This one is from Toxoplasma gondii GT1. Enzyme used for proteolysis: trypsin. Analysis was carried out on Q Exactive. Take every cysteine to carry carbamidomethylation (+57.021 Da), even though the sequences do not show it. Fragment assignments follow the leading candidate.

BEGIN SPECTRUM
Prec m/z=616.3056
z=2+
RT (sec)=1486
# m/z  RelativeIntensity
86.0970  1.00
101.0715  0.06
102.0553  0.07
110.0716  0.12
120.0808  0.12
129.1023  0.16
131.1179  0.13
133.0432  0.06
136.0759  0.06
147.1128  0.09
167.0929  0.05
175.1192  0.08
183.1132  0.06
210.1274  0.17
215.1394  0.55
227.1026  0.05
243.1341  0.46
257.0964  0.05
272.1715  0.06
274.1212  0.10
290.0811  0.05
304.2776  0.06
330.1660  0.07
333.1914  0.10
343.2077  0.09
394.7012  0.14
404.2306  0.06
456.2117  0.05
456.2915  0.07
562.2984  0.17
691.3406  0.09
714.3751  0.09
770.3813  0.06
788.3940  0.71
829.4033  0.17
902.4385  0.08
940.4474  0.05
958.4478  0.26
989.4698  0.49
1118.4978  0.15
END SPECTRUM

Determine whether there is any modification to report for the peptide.
Nope.

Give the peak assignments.
y_1+ +K (147.11) | y_2+ +W (333.19) | y_3+ +A (404.23) | y_5+ +GT (562.30) | y_6+ +E (691.34) | y_7+ +P (788.39) | y_7++ (394.70) | y_8+ +N (902.44) | y_9+ +S (989.47) | b_2+ +IE (243.13) | b_3+ +S (330.17) | y_1-H2O+ (129.10) | y_7-H2O+ (770.38) | a_2+ (215.14) | int(PE) (227.10) | int(PEGTA) (456.21) | imm. L/I (86.10) | imm. E (102.06)

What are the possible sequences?
IESNPEGTAWK
Conf.: confident
Not ruled out: none

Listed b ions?
b2 and b3.

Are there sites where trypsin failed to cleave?
Missed sites: 0.